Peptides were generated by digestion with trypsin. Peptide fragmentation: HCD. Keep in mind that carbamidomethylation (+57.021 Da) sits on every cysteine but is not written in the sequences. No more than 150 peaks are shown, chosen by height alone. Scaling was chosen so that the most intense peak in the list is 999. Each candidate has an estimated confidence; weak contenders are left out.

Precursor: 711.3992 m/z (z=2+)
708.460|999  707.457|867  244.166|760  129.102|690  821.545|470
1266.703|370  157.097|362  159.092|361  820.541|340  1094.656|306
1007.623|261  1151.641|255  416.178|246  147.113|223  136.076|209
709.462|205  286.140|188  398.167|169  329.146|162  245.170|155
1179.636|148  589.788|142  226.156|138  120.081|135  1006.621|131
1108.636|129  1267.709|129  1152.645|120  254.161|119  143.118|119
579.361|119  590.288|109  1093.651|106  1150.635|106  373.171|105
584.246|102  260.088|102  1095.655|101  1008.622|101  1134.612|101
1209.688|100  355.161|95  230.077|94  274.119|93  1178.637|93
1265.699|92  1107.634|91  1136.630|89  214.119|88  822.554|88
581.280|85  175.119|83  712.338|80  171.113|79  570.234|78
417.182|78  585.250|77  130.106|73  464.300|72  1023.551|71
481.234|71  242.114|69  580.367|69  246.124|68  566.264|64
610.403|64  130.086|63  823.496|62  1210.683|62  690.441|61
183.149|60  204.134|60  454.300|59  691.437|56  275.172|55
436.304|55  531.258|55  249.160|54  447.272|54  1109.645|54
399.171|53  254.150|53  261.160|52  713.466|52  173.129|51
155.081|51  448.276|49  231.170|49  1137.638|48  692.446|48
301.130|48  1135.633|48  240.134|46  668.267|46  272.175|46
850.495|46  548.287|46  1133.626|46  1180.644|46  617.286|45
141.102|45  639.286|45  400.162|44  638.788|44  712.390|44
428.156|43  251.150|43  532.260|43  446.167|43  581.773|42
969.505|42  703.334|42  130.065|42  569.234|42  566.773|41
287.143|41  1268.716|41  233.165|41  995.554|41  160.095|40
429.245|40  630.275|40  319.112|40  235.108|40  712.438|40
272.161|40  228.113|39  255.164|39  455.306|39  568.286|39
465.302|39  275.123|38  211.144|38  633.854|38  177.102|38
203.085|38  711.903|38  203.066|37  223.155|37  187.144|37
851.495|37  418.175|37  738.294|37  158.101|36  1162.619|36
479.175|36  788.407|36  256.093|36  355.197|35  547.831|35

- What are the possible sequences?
  [Carbamyl]-LGDSWLPRPIPK
Certainty: 0.99
Also possible: none in contention

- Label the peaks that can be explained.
  147.113  y1
244.166  y2
454.300  y4
610.403  y5
707.457  y6
820.541  y7
1006.621  y8
1093.651  y9
1265.699  y11
157.097  b1
214.119  b2
329.146  b3
416.178  b4
1178.637  b10
130.086  y1-NH3
226.156  y2-H2O
398.167  b4-H2O
584.246  b5-H2O
129.102  a1
1150.635  a10
260.088  internal GDS
446.167  internal GDSW
464.300  internal LPRP
159.092  W immonium
130.106  a1 isotope
158.101  b1 isotope
160.095  W immonium isotope
245.170  y2 isotope
399.171  b4-H2O isotope
417.182  b4 isotope
465.302  internal LPRP isotope
585.250  b5-H2O isotope

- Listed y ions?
  y1, y2, y4, y5, y6, y7, y8, y9 and y11.

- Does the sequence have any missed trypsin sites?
  Missed cleavages: none.